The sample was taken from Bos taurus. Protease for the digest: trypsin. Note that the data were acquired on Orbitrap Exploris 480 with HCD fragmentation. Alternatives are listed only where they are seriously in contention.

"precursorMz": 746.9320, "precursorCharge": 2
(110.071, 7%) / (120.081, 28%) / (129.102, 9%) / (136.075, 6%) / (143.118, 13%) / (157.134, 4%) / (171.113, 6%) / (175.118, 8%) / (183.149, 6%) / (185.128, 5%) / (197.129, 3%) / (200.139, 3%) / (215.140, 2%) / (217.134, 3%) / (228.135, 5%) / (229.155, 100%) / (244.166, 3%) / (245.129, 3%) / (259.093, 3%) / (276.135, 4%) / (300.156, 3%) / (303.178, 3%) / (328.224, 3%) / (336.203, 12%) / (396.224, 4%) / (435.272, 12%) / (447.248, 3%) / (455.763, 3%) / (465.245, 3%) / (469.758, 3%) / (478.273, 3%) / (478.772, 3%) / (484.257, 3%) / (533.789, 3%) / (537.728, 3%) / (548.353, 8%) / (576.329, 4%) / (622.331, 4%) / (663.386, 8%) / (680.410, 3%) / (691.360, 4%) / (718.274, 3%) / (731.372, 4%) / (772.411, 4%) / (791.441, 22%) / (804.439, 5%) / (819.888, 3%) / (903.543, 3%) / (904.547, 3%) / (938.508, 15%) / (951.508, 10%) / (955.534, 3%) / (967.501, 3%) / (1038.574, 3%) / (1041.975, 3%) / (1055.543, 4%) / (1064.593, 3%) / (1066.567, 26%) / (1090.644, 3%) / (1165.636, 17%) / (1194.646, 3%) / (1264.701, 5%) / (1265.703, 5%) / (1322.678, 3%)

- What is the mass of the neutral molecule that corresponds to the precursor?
  The expression (m/z − 1.00728) × 2 evaluates to 1491.849 Da.

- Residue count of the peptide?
  Residues: 13.

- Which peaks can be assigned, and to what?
  - y2 +PL, 229.155
- y3 +V, 328.224
- b3 +VVH, 336.203
- b4 +V, 435.272
- b5 +L, 548.353
- b6 +D, 663.386
- b7 +Q, 791.441
- b7(2+), 396.224
- b8 +F, 938.508
- b8(2+), 469.758
- b9 +Q, 1066.567
- b9(2+), 533.789
- b10 +V, 1165.636
- b11 +V, 1264.701
- a9, 1038.574
- int. VP, 197.129
- int. QV-28, 200.139
- int. QV, 228.135
- int. QF, 276.135
- int. HVLD, 465.245
- immonium H, 110.071
- immonium F, 120.081
- b11 isotope, 1265.703

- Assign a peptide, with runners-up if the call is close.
  VVHVLDQFQVVPL (99%)

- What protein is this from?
  VPS10 domain-containing receptor SorCS2 (SORCS2, A0A3Q1MCZ0), residues 950 to 962.

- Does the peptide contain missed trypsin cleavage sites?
  None.